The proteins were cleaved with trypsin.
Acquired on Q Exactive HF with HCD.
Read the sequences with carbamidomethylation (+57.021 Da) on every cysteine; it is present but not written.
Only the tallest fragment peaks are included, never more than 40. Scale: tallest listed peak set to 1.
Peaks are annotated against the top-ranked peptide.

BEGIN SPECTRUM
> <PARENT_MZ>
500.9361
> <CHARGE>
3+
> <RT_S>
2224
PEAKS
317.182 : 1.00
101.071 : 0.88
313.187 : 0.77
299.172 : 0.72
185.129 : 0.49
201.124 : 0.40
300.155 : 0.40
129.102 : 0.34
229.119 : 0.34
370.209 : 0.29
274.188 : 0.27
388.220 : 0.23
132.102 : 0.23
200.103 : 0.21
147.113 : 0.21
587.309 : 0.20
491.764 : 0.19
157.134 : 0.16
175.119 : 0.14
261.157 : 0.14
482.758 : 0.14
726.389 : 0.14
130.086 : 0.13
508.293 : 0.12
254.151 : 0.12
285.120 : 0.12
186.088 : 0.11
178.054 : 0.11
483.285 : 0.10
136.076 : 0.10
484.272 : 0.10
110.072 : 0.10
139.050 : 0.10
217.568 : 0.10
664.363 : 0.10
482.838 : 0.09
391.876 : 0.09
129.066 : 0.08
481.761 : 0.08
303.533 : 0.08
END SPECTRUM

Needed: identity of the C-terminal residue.
Arginine (R)

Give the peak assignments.
175.119 y1 | 274.188 y2 | 726.389 y6 | 481.761 y8^2 | 587.309 y10^2 | 391.876 y10^3 | 229.119 b2 | 201.124 a2 | 110.072 Imm-H

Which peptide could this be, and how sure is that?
{"DLVPNHVVHTDVR": "99%"}